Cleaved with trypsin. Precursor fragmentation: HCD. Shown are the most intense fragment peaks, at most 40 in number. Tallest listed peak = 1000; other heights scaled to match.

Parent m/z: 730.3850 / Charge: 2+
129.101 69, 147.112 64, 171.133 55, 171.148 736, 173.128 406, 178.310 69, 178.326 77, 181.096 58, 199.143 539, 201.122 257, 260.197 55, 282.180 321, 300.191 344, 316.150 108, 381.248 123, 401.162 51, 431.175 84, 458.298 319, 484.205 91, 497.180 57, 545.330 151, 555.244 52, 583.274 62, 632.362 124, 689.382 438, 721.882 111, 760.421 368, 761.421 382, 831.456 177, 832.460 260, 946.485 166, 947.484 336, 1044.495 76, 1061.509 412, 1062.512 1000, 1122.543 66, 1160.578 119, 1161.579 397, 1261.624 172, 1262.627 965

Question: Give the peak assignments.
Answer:
147.112	y1
260.197	y2
458.298	y4
545.330	y5
632.362	y6
689.382	y7
760.421	y8
831.456	y9
946.485	y10
1061.509	y11
1160.578	y12
1261.624	y13
199.143	b2
300.191	b3
129.101	y1-H2O
1044.495	y11-NH3
282.180	b3-H2O
381.248	b4-H2O
171.148	a2
173.128	internal VT-CO
201.122	internal VT
316.150	internal TVD
431.175	internal TVDD

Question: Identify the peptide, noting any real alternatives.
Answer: VVTVDDAAGSSPTIK [0.99]

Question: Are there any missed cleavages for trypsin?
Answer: It has none.

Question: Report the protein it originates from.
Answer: General negative regulator of transcription subunit 1 (AAT19DRAFT_13623, A0A2T0AC32, Rhodotorula toruloides), residues 196 to 210; the same sequence is also encoded elsewhere (other genes: 1).